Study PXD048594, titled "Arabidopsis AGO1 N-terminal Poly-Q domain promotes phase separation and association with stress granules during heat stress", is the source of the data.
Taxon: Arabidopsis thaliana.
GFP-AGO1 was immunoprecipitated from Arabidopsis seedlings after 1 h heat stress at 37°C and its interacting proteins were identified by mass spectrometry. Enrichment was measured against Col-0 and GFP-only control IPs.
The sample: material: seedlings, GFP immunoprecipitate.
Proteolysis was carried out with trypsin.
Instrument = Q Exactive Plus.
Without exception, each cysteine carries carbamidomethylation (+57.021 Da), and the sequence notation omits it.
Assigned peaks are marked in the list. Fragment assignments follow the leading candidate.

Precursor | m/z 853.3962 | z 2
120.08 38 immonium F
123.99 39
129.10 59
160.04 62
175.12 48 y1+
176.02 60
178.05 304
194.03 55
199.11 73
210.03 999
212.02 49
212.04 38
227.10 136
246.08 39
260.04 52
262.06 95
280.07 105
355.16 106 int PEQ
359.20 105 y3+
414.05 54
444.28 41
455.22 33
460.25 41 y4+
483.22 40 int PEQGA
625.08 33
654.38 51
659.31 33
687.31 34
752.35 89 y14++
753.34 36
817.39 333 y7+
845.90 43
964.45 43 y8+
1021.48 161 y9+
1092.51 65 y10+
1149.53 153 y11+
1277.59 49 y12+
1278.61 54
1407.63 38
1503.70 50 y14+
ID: TTPEQGAGFPEMTPSR [0.99]
Modified residues: none; Elemental formula: C72H112N20O26S; Mass error: +0.1 ppm; Intensity explained: 34%; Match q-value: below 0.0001; Order not shown by the fragments: P3-E4, P10-M12, P14-S15